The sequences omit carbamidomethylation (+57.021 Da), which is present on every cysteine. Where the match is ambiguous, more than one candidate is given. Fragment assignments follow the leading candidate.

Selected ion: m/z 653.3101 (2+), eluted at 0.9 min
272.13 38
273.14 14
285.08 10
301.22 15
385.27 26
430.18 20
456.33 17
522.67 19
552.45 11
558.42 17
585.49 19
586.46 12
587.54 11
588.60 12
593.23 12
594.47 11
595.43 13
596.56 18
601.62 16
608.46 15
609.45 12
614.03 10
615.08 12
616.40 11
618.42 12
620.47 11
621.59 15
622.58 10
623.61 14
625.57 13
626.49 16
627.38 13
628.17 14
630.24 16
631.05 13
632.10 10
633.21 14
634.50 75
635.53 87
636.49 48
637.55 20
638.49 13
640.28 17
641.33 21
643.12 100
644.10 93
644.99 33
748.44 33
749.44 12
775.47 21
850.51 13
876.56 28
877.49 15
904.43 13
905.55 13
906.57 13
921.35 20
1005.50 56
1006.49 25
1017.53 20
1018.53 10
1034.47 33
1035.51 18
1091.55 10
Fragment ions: 1005.50 y8, 272.13 y2, 1034.47 b8, 748.44 y6, 876.56 y7, 385.27 y3, 1006.49 y8 isotope, 430.18 b3, 921.35 b7, 585.49 y5, 1035.51 b8 isotope, 456.33 y4, 301.22 b2, 877.49 y7 isotope, 749.44 y6 isotope
Interpretation: NWEQYEALPR, confident
Mods: none | Precursor mass error: -7.1 ppm | Intensity explained: 27% | Bonds covered: 7 of 9

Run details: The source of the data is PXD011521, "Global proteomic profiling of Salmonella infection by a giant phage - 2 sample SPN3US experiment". Enzymatic digestion was performed using trypsin. Measurements were performed with LTQ Orbitrap Velos as the instrument. Fragment m/z values are accurate only to about 0.5.